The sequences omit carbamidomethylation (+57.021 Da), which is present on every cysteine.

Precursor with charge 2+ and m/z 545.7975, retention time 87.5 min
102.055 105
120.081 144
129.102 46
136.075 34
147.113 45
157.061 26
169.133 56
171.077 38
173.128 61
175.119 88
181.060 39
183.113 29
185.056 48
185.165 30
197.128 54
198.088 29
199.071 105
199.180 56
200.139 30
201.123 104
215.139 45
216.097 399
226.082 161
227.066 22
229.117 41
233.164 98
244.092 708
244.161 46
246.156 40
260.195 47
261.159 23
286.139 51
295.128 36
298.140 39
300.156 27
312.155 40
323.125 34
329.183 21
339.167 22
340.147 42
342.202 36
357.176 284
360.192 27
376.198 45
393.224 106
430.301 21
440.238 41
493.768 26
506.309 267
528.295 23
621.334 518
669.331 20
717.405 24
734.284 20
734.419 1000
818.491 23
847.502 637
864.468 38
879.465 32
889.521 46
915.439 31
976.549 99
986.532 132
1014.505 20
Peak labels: 102.06 = imm. E, 120.08 = imm. F, 175.12 = y1, 201.12 = ID-CO internal, 216.10 = a2, 226.08 = b2-H2O, 227.07 = b2-NH3, 229.12 = ID internal, 233.16 = IF-CO internal, 244.09 = b2, 246.16 = y2, 261.16 = IF internal, 329.18 = a3, 339.17 = b3-H2O, 340.15 = b3-NH3, 342.20 = IID internal, 357.18 = b3, 376.20 = y3-NH3, 393.22 = y3, 506.31 = y4, 621.33 = y5, 734.42 = y6, 847.50 = y7, 976.55 = y8
Sequence: NEIIDIFAR
Assignment confidence: 99%
Elemental formula: C49H79N13O15 | Calculated mass: 1089.5819 Da | Explained intensity: 76% | Backbone bonds with an ion: 8 of 8 | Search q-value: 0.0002 | Neutral mass: 1089.580 Da | Residues whose order the peaks leave open: none

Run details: The proteins had been digested by trypsin. The measurements used Orbitrap Exploris 480 as the mass spectrometer and HCD for fragmentation.